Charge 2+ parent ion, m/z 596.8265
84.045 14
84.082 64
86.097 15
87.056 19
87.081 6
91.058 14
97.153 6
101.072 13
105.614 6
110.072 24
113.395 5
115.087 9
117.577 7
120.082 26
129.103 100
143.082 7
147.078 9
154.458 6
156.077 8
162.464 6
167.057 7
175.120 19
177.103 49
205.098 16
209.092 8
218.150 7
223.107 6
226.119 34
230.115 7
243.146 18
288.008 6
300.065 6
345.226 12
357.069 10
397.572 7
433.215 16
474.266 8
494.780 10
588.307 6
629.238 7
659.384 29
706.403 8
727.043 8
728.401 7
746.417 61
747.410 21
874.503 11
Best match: GFNKSGKEVAR, high, 99%
Molecular formula: C51H85N17O16
Calculated monoisotopic mass: 1191.6360 Da
Precursor mass error: +2.0 ppm
Bonds covered: 7 of 10
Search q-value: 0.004
Measured neutral mass: 1191.638 Da
Peptide ends: one end was not made by the enzyme
Fragment annotation:
84.045,imm E-H2O
84.082,imm K-NH3
87.056,imm N
120.082,imm F
175.120,y1
177.103,a2
205.098,b2
345.226,y3
474.266,y4
494.780,y9^2+
588.307,precursor-NH3^2+
659.384,y6
728.401,y7-H2O
746.417,y7
874.503,y8

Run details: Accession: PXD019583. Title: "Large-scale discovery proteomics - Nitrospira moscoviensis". The material is from Nitrospira moscoviensis. Conditions of this sample: strain: M-1; genome: NZ_CP011801.1; material: cells; medium: NOB mineral salts medium with nitrite; setting: membrane bioreactor, steady state; extract: membrane protein fraction (DDM solubilised). The peptides come from proteins digested with chymotrypsin. Spectra were acquired on Q Exactive.